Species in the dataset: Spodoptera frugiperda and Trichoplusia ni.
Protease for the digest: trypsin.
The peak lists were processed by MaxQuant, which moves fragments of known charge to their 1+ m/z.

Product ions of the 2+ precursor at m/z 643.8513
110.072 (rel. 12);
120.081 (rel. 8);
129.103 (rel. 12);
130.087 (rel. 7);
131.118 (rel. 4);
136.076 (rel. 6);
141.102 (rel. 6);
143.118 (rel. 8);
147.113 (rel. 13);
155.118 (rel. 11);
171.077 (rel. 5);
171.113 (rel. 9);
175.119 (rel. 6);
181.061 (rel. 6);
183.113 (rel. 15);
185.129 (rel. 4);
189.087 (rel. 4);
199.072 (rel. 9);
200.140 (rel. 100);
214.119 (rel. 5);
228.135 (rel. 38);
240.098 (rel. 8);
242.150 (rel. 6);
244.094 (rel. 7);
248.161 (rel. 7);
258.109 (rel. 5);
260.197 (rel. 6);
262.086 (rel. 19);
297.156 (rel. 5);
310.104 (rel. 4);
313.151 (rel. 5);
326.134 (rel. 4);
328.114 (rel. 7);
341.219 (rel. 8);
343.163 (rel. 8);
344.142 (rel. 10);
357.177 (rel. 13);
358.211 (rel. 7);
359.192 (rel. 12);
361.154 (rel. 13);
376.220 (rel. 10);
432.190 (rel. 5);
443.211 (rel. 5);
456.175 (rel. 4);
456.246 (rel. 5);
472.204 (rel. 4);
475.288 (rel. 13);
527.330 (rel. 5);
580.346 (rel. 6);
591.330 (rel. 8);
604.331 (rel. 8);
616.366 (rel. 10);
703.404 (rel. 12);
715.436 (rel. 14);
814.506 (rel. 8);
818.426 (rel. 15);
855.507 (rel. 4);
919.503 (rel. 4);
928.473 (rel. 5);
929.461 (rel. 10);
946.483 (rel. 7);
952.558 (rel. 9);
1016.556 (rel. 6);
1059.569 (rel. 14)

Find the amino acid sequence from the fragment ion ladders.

The precursor is at m/z 643.8513, its charge is 2+, and its neutral mass is 1285.688 Da.

y ions read from the C-terminal end; the starting point is water plus a proton (19.018):
y1 147.113: +128.095 = K
y2 248.161: +101.048 = T
y3 376.220: +128.059 = Q
y4 475.288: +99.068 = V
y5 604.331: +129.043 = E
y6 703.404: +99.073 = V
y7 818.426: +115.022 = D
y8 946.483: +128.057 = Q
y9 1059.569: +113.086 = L/I
Gap between the last y ion and the whole peptide (MH+): 227.13 = a gap, perhaps A + R, or L/I + N, or Q + V

Stepping through the b ions from the N-terminus, beginning from a proton (1.007):
b2 228.135: +227.128 = a gap, perhaps A + R, or L/I + N, or Q + V
b3 341.219: +113.084 = L/I

Sequence with mass gaps: <gap 227.128>LQDVEVQTK. L is written for L/I.

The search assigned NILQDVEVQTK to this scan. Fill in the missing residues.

NI weighs 227.127, for the gap of 227.128.
The peptide's calculated mass is 1285.688 Da.

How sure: 0.99
Assigned peaks: a(2) = 200.140, b(2) = 228.135, y(7) = 818.426, y(9) = 1059.569, y(4) = 475.288, int LQD = 357.177, y(1) = 147.113, y(6) = 703.404, y(1)-H2O = 129.103, y(3)-NH3 = 359.192, y(8)-NH3 = 929.461, y(3) = 376.220, y(5) = 604.331, int QDV = 343.163, b(3) = 341.219, int QD = 244.094, y(2) = 248.161, y(8) = 946.483, y(1)-NH3 = 130.087, y(3)-H2O = 358.211, int LQ = 242.150, int LQDV = 456.246, int DVEV = 443.211, y(8)-H2O = 928.473, int QDVE = 472.204